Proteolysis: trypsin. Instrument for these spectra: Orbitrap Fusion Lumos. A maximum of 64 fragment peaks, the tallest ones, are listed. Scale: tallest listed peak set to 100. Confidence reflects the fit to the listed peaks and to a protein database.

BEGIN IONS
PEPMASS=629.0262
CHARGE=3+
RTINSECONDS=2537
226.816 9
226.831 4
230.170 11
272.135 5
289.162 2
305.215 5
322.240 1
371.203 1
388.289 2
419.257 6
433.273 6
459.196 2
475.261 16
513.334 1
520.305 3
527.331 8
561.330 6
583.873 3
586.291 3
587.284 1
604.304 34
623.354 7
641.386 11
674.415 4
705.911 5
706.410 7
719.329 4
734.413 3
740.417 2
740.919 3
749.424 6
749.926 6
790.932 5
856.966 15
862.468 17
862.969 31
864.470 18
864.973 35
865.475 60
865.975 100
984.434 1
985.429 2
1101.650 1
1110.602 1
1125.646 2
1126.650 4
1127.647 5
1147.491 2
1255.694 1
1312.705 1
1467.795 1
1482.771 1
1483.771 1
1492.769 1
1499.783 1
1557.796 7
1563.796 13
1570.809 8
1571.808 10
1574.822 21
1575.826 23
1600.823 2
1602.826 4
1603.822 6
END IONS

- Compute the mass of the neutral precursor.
  1884.057 Da, obtained as 3 × (m/z − 1.00728).

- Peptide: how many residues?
  11 residues in total.

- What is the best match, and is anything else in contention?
  [TMTpro]-NTTK[TMTpro]LDESVNR [very high]

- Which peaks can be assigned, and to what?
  [(289.162, "y2"), (475.261, "y4"), (604.304, "y5"), (719.329, "y6"), (419.257, "b1"), (520.305, "b2"), (527.331, "b4²⁺"), (583.873, "b5²⁺"), (641.386, "b6²⁺"), (705.911, "b7²⁺"), (749.424, "b8²⁺"), (272.135, "y2-NH3"), (371.203, "y3-NH3"), (586.291, "y5-H2O"), (740.417, "b8-H2O²⁺"), (623.354, "precursor-NH3³⁺"), (305.215, "cleaved tag"), (706.410, "b7²⁺ iso1"), (740.919, "b8-H2O²⁺ iso1"), (749.926, "b8²⁺ iso1")]

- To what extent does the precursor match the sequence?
  The calculated m/z comes out at 629.0260, for an error of +0.3 ppm.

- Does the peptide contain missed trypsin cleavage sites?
  Yes, 1: after K4.

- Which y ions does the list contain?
  y2, y4, y5 and y6.